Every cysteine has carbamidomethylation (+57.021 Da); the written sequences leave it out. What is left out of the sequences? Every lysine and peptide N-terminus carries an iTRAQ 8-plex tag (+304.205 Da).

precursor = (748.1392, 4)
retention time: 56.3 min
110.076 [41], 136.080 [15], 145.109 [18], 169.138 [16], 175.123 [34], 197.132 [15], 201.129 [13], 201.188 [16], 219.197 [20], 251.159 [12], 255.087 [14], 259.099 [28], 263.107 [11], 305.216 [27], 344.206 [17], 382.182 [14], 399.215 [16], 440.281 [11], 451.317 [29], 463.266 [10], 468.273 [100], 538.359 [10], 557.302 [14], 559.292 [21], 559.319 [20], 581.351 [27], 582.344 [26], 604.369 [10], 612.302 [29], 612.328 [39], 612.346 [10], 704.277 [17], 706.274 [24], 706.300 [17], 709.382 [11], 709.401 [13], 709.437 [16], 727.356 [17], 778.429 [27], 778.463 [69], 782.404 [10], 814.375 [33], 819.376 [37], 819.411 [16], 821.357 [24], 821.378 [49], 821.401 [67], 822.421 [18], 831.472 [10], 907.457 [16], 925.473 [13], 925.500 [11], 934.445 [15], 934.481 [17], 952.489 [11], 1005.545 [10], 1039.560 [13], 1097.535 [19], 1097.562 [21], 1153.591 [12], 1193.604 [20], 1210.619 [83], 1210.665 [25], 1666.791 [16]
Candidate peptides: {"YIQESFAN[Deamidated]GTLHLIGLLSDGGVHSR": "moderate", "YIQESFANGTLHLIGLLSDGGVHSR as its M+1 isotope": "very weak"}
Assignments under the best match: 175.123 y1, 305.216 whole tag, 382.182 y3-NH3, 399.215 y3, 440.281 a1, 468.273 b1, 581.351 b2, 612.328 y6, 709.437 b3, 727.356 y7, 778.429 y15-H2O^2, 814.375 y8, 925.500 b5, 1097.562 y11, 1193.604 y12-NH3, 1210.665 y12

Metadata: Sample from Arachis hypogaea. The sample: run type: fraction series; material: shell; extract: high-pH reversed-phase peptide fraction; itraq channels: mixed treatment conditions. The peptides result from digestion with trypsin. Instrument of acquisition: TripleTOF 5600.